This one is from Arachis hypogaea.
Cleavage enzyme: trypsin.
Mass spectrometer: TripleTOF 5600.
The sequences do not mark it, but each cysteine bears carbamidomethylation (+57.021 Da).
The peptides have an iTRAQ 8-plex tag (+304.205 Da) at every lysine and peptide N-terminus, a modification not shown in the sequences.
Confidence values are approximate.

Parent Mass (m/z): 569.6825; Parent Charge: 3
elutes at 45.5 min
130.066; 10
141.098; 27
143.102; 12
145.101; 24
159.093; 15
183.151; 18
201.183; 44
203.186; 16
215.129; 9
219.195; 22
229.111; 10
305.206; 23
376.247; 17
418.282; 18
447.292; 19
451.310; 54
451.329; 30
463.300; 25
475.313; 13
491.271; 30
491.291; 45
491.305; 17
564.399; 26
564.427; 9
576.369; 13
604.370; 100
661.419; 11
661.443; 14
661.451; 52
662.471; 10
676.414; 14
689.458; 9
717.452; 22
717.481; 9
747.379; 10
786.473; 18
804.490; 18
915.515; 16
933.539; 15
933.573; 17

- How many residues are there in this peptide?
  Residues: 9.

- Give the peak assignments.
  451.310 (y1), 564.399 (y2), 661.451 (y3), 491.291 (b1), 604.370 (b2), 717.452 (b3), 804.490 (b4), 933.539 (b5), 786.473 (b4-H2O), 915.515 (b5-H2O), 463.300 (a1), 576.369 (a2), 689.458 (a3), 159.093 (W immonium), 305.206 (tag ion)

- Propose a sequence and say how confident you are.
  WLISEIPLK (secure, 99%)

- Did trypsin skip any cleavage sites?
  Missed sites: 0.

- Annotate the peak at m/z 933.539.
  m/z 933.539 represents b5, namely the first 5 residues (WLISE), charge 1+.

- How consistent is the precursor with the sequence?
  -19.6 ppm, based on a calculated m/z of 569.6937.

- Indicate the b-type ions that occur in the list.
  b1, b2, b3, b4 and b5.